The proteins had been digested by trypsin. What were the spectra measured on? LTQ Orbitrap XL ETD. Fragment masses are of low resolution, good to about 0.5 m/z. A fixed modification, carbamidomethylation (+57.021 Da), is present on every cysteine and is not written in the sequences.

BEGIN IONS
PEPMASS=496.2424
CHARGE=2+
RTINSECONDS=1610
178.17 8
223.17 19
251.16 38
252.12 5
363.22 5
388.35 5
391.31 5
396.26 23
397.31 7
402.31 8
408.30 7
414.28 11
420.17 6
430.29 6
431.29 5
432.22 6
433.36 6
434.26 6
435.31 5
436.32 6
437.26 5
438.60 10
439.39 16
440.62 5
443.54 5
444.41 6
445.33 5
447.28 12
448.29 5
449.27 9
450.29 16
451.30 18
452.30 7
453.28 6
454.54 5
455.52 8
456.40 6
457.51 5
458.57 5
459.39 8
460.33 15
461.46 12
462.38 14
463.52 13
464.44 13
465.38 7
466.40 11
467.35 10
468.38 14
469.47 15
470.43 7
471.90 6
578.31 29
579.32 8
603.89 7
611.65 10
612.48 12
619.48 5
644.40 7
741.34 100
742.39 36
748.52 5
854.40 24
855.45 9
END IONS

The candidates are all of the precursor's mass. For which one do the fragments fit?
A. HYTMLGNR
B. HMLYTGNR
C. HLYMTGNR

C (HLYMTGNR). b and y ions that find a matching peak: 3 for A, 2 for B and 6 for C.

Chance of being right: 98%
Interpreted peaks: a2 (223.17), b2 (251.16), b3-H2O (396.26), b3-H2O M+1 (397.31), b3 (414.28), y4-NH3 (430.29), y4 (447.28), y5 (578.31), y5 M+1 (579.32), y6 (741.34), y6 M+1 (742.39), y7 (854.40), y7 M+1 (855.45)